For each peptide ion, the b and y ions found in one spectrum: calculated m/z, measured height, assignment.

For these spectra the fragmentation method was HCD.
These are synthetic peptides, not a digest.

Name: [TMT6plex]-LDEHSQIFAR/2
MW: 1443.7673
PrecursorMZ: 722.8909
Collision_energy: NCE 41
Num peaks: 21
175.12 999 y1
246.16 100 y2
343.25 250 b1
393.22 230 y3
406.21 310 b5++
458.28 639 b2
470.24 260 b6++
506.31 100 y4
526.78 40 b7++
587.32 509 b3
600.32 180 b8++
634.37 70 y5
721.40 130 y6
724.38 180 b4
811.41 100 b5
858.46 210 y7
939.47 140 b6
987.50 290 y8
1052.56 50 b7
1102.53 140 y9
1270.66 180 b9

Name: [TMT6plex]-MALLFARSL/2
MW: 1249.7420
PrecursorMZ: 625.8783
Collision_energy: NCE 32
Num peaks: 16
132.10 70 y1
219.13 410 y2
361.21 539 b1
375.24 70 y3
432.25 390 b2
446.27 80 y4
516.81 999 b7++
545.33 539 b3
560.33 260 b8++
593.34 180 y5
658.42 809 b4
706.42 180 y6
805.48 320 b5
819.51 170 y7
876.52 180 b6
890.55 360 y8

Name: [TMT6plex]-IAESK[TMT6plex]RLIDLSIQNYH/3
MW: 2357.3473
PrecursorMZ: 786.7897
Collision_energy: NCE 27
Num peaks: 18
156.08 999 y1
319.14 210 y2
343.25 30 b1
433.18 90 y3
543.33 40 b3
561.24 30 y4
572.37 40 b6++
685.45 40 b8++
742.96 589 b9++
799.51 70 b10++
843.02 130 b11++
874.44 160 y7
899.56 110 b12++
908.52 40 y13++
963.59 230 b13++
1008.56 40 y15++
1020.61 649 b14++
1102.15 599 b15++

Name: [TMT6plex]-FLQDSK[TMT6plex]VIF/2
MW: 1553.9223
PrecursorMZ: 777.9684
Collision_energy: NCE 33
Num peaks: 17
279.17 10 y2
377.24 300 b1
378.24 40 y3
490.32 200 b2
589.35 440 b6++
589.85 170 y8++
618.38 120 b3
638.89 929 b7++
695.43 999 b8++
733.41 480 b4
735.50 50 y4
820.44 40 b5
822.53 390 y5
937.56 100 y6
1065.61 120 y7
1177.70 20 b6
1178.70 160 y8

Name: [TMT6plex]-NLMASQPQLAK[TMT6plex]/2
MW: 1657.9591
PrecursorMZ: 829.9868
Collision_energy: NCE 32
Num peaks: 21
344.21 410 b1
376.28 430 y1
393.26 20 y5++
447.31 330 y2
457.30 450 b2
560.40 170 y3
588.34 430 b3
659.37 340 b4
688.46 50 y4
746.41 260 b5
785.51 999 y5
874.47 539 b6
913.57 80 y6
971.52 10 b7
1000.60 220 y7
1071.64 200 y8
1099.58 110 b8
1202.68 150 y9
1212.66 90 b9
1283.70 60 b10
1315.76 60 y10

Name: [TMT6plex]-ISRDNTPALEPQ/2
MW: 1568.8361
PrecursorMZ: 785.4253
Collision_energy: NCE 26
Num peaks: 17
147.08 90 y1
244.13 719 y2
343.25 20 b1
373.17 30 y3
458.76 10 b6++
542.80 60 b8++
599.34 150 b9++
654.35 60 y6
663.86 999 b10++
701.41 60 b4
712.39 130 b11++
815.46 20 b5
916.50 80 b6
1084.59 60 b8
1197.68 170 b9
1227.60 30 y11
1326.72 789 b10

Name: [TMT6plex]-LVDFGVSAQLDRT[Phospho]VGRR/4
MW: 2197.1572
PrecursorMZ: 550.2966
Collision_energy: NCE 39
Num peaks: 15
175.12 270 y1
194.62 20 y3++
244.16 60 y4++
343.25 180 b1
388.24 20 y3
412.72 50 y6++
442.32 160 b2
487.31 170 y4
557.35 999 b3
626.32 30 y10++
669.84 70 y11++
704.42 140 b4
719.37 10 y12++
761.44 719 b5
860.51 40 b6

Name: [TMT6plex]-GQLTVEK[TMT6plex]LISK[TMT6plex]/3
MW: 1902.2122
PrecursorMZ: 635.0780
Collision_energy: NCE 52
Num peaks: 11
287.19 659 b1
376.28 300 y1
415.25 999 b2
463.31 509 y2
528.33 509 b3
576.39 200 y3
607.88 80 b7++
629.38 569 b4
689.48 120 y4
728.45 210 b5
857.49 290 b6

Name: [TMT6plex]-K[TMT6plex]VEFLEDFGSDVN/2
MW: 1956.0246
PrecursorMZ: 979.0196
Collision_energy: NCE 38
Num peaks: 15
133.06 90 y1
232.13 50 y2
587.43 130 b1
602.87 210 b6++
660.38 999 b7++
686.50 50 b2
733.92 100 b8++
762.43 120 b9++
805.95 30 b10++
815.54 100 b3
863.46 210 b11++
962.61 70 b4
1075.69 50 b5
1204.73 40 b6
1319.76 90 b7

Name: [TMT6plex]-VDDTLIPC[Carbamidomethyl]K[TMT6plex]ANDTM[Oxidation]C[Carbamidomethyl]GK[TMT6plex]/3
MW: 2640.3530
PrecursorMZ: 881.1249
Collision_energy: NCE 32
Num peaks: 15
329.24 333 b1
433.30 111 y2
444.27 444 b2
559.29 777 b3
593.33 111 y3
660.34 222 b4
750.93 222 b9++
773.42 666 b5
786.45 222 b10++
841.41 222 y5
843.47 222 b11++
878.43 777 y11++
886.51 999 b6
900.98 666 b12++
1042.04 111 y14++

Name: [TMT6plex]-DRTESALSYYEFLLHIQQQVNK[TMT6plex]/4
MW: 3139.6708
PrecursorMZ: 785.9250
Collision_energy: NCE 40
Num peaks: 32
251.15 120 b2++
345.20 40 b1
366.20 20 b4++
376.28 150 y1
409.71 40 b5++
445.23 40 b6++
490.32 260 y2
501.30 20 b2
501.77 50 b7++
545.29 160 b8++
589.39 170 y3
612.36 50 y8++
626.82 260 b9++
685.68 20 b15+++
708.35 220 b10++
717.45 110 y4
766.07 10 b17+++
772.88 999 b11++
808.75 20 b18+++
845.50 100 y5
846.41 559 b12++
889.46 50 b6
902.95 260 b13++
959.49 80 b14++
973.56 130 y6
1002.54 20 b7
1028.02 10 b15++
1086.65 60 y7
1089.57 30 b8
1223.71 30 y8
1252.64 40 b9
1544.74 40 b11

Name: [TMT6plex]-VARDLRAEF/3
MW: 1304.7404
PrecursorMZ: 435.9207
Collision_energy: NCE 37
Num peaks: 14
166.09 725 y1
278.69 242 b3++
329.24 580 b1
336.21 999 b4++
392.75 322 b5++
400.28 467 b2
470.80 16 b6++
489.26 274 y8++
506.32 48 b7++
522.27 193 y4
635.35 806 y5
671.40 48 b4
750.38 322 y6
784.49 97 b5